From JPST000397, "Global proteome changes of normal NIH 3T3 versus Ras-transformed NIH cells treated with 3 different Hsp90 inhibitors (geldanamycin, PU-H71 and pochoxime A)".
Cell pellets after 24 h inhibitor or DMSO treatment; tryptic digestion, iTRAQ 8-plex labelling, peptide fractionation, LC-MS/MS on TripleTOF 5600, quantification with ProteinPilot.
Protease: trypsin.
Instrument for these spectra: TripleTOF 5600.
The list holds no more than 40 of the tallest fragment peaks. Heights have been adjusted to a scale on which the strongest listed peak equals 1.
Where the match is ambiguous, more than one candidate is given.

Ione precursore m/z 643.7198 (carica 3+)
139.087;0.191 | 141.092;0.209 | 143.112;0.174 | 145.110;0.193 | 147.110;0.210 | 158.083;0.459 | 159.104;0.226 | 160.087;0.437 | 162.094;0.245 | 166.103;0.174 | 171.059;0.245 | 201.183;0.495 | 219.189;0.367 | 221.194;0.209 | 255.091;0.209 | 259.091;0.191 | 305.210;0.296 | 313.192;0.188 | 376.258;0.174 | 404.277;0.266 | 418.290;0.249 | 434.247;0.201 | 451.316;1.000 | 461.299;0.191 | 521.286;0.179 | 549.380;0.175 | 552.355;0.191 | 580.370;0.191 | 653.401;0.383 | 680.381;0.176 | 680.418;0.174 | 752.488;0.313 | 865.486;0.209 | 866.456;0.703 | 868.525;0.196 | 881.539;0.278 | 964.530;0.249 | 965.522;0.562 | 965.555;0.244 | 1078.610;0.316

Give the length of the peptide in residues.
It contains 12 residues.

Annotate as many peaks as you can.
451.32	y1
552.36	y2
653.40	y3
752.49	y4
404.28	b1
461.30	b2
866.46	b5
965.52	b6
1078.61	b7
580.37	a3
305.21	whole tag

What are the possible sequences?
(itraq8)-VGFEEVIVVTTK(itraq8)
Certainty: firm, 99%
Competing matches: none in contention